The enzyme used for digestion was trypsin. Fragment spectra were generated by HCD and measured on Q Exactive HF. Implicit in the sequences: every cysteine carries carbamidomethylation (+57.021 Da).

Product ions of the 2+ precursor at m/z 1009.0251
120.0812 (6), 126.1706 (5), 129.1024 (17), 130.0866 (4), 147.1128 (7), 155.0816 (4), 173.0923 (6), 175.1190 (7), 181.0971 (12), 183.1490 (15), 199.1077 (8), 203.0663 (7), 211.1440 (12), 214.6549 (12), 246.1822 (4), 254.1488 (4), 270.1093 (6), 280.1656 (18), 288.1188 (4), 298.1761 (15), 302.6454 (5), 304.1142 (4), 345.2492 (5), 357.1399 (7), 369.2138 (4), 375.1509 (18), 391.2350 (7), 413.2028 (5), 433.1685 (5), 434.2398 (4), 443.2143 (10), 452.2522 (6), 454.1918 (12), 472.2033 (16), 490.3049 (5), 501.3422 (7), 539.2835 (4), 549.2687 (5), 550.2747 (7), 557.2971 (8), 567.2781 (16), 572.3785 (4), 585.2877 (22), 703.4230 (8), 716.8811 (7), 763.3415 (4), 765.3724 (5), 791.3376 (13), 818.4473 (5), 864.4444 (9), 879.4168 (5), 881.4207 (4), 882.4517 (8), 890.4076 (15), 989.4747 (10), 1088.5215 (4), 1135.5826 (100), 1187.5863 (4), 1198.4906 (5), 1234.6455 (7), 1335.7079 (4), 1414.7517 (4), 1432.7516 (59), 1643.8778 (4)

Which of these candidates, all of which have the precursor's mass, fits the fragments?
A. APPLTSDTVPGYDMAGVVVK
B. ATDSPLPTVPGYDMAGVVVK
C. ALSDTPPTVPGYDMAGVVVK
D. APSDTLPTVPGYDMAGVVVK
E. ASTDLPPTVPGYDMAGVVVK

B fits best.

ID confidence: almost certain
Assignments: {"y1": 147.11, "y2": 246.18, "y3": 345.25, "y5": 501.34, "y6": 572.38, "y7": 703.42, "y8": 818.45, "y11": 1135.58, "y12": 1234.65, "y13": 1335.71, "y14": 1432.75, "y14++": 716.88, "b2": 173.09, "b3": 288.12, "b4": 375.15, "b5": 472.20, "b6": 585.29, "b9": 882.45, "y1-H2O": 129.10, "y1-NH3": 130.09, "y14-H2O": 1414.75, "b2-H2O": 155.08, "b3-H2O": 270.11, "b4-H2O": 357.14, "b5-H2O": 454.19, "b6-H2O": 567.28, "b8-H2O": 765.37, "b9-H2O": 864.44, "a6": 557.30, "PT-H2O internal": 181.10, "PL-CO internal": 183.15, "PT internal": 199.11, "DS internal": 203.07, "PL internal": 211.14, "VPG internal": 254.15, "SPL-H2O internal": 280.17, "SPL internal": 298.18, "TDS internal": 304.11, "DSPL internal": 413.20, "PGYD internal": 433.17, "PTVPG internal": 452.25}